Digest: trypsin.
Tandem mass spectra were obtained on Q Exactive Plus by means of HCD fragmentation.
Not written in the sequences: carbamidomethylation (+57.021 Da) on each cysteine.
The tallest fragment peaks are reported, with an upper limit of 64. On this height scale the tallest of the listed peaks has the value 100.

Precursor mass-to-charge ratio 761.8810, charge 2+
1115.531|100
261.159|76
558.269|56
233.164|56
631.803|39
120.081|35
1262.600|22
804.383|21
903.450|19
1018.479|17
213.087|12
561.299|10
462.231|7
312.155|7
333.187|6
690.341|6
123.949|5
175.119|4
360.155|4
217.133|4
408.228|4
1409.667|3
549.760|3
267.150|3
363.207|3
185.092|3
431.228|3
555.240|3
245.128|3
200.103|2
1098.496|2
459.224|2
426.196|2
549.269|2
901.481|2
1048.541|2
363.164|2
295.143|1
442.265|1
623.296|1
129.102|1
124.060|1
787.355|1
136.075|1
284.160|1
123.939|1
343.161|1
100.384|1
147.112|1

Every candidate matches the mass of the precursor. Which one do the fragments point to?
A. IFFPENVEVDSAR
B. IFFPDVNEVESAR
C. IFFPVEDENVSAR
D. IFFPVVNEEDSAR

IFFPDVNEVESAR, candidate B. The counts of b and y ions that match are 10 for A, 15 for B, 10 for C and 10 for D.

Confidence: confident
Fragment matches: 120.081 (imm. F), 175.119 (y1+), 185.092 (int(PD-CO)), 213.087 (int(PD)), 217.133 (int(FP-CO)), 233.164 (a2+), 245.128 (int(FP)), 261.159 (b2+), 267.150 (int(FF-CO)), 295.143 (int(FF)), 312.155 (int(PDV)), 333.187 (y3+), 343.161 (int(VNE)), 360.155 (int(FPD)), 408.228 (b3+), 426.196 (int(PDVN)), 459.224 (int(FPDV)), 462.231 (y4+), 549.269 (y10-H2O++), 549.760 (y10-NH3++), 555.240 (int(PDVNE)), 558.269 (y10++), 561.299 (y5+), 623.296 (y11-NH3++), 631.803 (y11++), 690.341 (y6+), 787.355 (y7-NH3+), 804.383 (y7+), 903.450 (y8+), 1018.479 (y9+), 1098.496 (y10-NH3+), 1115.531 (y10+), 1262.600 (y11+), 1409.667 (y12+)
Likely also present: AQYIFPFNTPPTK/2 at m/z 762.40, with 147.112 (y1+), 200.103 (b2+), 363.164 (b3+), 442.265 (y4+), 901.481 (y8+), 1048.541 (y9+)